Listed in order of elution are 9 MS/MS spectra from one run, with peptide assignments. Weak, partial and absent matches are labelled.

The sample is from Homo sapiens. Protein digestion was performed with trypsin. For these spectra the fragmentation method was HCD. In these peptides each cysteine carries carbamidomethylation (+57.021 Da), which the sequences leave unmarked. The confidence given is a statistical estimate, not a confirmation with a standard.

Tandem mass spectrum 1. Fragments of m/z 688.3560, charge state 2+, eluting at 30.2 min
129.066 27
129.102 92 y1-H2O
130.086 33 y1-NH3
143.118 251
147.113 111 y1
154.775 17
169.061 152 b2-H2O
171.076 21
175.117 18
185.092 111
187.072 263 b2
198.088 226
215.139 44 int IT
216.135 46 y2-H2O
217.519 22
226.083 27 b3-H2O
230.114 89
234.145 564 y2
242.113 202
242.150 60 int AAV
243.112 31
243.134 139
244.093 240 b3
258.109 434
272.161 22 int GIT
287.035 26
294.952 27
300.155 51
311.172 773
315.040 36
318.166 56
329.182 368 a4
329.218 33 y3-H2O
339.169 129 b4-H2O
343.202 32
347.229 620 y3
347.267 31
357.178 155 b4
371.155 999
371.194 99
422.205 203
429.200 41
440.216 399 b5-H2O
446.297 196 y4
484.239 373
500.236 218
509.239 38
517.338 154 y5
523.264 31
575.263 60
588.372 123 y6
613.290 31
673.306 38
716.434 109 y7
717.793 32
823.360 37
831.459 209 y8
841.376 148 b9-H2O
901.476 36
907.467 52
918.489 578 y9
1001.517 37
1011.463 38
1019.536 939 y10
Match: Q(+0.98)GGITSDQAAVISK
Confidence: secure, 99%
Monoisotopic mass: 1374.6991 Da

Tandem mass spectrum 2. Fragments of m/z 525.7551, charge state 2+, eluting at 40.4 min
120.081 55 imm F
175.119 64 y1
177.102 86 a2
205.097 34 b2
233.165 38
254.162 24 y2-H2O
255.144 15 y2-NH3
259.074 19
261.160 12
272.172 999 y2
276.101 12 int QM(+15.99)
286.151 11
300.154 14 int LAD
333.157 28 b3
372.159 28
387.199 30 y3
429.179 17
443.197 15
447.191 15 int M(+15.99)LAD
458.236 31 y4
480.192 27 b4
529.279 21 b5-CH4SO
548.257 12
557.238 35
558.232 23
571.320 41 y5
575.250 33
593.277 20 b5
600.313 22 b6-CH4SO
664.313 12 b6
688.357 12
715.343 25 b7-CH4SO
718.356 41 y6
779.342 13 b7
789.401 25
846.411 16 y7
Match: GFQM(+15.99)LADPR
Confidence: secure, 99%
Monoisotopic mass: 1049.4964 Da

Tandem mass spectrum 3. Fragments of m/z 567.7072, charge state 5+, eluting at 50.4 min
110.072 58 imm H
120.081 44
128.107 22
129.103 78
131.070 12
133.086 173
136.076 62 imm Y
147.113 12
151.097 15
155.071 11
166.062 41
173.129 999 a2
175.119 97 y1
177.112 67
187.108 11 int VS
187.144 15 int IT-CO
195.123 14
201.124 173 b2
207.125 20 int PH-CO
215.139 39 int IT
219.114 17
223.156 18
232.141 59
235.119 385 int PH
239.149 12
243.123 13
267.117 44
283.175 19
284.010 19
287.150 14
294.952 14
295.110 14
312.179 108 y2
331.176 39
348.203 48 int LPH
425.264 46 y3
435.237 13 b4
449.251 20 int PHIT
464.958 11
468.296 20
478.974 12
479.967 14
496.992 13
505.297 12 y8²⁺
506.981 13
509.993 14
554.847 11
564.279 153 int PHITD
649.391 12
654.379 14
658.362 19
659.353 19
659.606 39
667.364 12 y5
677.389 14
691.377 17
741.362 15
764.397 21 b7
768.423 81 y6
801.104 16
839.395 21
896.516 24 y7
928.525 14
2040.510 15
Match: SLPHITDVSWRLEYQIKTNQLHR
Confidence: probable, 90%
Monoisotopic mass: 2833.4987 Da

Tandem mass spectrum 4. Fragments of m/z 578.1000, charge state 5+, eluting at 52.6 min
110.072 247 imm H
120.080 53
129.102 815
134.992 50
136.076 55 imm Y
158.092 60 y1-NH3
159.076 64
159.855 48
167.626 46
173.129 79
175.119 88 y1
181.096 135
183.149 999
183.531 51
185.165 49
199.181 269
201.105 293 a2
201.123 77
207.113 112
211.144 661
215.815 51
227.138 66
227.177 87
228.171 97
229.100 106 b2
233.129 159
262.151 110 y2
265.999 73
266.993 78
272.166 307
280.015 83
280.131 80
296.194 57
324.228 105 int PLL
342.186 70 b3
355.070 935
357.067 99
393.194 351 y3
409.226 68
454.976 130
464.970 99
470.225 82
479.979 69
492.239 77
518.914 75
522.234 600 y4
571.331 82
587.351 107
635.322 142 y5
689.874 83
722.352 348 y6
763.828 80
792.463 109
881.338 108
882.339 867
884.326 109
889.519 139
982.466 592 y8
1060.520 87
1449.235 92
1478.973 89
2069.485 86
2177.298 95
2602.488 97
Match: MPLLSLHLDVKEN(+0.98)GEVKPYSIEMSR
Confidence: probable, 90%
Monoisotopic mass: 2885.4667 Da

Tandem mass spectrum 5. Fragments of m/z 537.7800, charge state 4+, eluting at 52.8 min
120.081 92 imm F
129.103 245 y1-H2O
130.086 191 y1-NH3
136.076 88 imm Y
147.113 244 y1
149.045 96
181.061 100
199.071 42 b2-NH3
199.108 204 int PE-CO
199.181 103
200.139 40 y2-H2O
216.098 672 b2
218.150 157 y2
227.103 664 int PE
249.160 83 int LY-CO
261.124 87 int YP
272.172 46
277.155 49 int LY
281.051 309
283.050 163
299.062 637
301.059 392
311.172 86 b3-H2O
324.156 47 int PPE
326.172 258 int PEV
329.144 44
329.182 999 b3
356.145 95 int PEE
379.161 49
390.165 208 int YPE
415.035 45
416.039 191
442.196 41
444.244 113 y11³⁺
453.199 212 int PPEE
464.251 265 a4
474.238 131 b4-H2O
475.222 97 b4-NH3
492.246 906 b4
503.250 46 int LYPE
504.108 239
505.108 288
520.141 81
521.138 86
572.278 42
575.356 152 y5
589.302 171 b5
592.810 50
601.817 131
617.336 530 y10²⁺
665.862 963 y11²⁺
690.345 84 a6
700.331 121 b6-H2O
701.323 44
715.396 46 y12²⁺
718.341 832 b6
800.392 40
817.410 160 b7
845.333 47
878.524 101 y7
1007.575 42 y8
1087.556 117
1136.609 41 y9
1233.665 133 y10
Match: SQLYPEVPPEEFRPFLAK picked at isotope +1
Confidence: probable, 90%
Monoisotopic mass: 2146.1099 Da

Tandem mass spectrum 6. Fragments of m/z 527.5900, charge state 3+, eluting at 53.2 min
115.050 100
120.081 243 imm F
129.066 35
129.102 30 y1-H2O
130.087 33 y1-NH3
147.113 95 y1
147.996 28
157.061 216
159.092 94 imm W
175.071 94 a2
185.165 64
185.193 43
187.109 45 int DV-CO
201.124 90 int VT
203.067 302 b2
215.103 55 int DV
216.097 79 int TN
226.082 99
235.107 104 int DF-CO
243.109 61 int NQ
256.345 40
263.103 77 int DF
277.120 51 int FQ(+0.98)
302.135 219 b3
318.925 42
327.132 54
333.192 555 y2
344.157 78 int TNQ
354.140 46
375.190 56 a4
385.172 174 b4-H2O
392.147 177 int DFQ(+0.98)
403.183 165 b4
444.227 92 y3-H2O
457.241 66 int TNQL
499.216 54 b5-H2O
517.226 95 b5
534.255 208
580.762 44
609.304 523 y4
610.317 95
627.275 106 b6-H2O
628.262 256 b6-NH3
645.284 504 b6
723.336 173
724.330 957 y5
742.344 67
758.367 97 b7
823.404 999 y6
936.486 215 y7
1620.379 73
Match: SDVTNQLVDFQ(+0.98)WK
Confidence: secure, 99%
Monoisotopic mass: 1579.7518 Da

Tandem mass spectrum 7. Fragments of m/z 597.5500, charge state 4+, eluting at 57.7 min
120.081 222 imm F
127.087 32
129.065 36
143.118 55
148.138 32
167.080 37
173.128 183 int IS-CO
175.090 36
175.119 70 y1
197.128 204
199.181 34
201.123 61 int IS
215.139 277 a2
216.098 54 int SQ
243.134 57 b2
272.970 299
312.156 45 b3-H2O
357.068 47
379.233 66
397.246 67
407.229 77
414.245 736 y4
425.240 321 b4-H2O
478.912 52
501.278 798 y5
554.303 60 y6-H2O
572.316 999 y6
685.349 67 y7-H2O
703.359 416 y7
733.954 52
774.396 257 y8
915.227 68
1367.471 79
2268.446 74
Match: EISLLNSIHENFSQAMASPAAR picked at isotope +1
Confidence: favoured, 80%
Alternatives: something else (outside chance, 20%)

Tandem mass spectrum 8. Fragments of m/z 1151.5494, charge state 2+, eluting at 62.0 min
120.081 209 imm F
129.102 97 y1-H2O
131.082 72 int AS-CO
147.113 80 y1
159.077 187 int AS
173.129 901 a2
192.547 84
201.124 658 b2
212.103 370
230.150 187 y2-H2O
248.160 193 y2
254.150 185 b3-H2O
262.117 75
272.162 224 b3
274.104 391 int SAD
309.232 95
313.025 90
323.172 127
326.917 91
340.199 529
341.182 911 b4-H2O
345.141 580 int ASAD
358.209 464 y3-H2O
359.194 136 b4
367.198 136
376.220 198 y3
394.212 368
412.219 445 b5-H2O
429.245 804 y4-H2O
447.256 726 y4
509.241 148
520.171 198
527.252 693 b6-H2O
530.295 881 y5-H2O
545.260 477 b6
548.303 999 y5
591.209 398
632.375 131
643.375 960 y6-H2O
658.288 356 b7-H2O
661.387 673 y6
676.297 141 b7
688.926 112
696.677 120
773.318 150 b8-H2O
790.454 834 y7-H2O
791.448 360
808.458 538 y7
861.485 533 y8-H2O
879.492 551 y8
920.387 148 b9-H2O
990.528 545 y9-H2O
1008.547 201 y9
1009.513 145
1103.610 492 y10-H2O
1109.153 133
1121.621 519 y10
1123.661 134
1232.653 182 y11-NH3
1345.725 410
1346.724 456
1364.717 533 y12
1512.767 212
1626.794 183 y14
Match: SIASADMDFN(+0.98)QLEAFLTAQTK
Confidence: favoured, 70%
Alternatives: SIASADMDFNQ(+0.98)LEAFLTAQTK (outside chance, 30%)
The peaks do not settle the modification site.

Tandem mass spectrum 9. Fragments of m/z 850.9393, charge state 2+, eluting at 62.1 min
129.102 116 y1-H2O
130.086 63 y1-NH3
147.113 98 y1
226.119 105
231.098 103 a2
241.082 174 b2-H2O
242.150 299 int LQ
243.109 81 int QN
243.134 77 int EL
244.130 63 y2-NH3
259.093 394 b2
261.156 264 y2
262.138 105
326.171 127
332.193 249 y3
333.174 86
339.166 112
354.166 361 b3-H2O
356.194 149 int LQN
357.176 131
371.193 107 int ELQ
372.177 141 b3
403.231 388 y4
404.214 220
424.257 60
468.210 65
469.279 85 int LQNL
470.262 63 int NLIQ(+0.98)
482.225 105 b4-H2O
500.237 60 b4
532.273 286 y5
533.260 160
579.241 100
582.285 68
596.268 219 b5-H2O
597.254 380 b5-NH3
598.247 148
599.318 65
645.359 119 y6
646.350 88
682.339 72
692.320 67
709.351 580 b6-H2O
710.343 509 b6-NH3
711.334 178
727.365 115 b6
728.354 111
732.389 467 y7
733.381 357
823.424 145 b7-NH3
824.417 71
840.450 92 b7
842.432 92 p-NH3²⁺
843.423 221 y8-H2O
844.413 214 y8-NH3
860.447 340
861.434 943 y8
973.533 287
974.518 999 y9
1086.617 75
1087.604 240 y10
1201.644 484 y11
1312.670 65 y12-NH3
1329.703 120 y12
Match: EELQNLIQ(+0.98)SLEAANK
Confidence: probable, 95%
Monoisotopic mass: 1699.8628 Da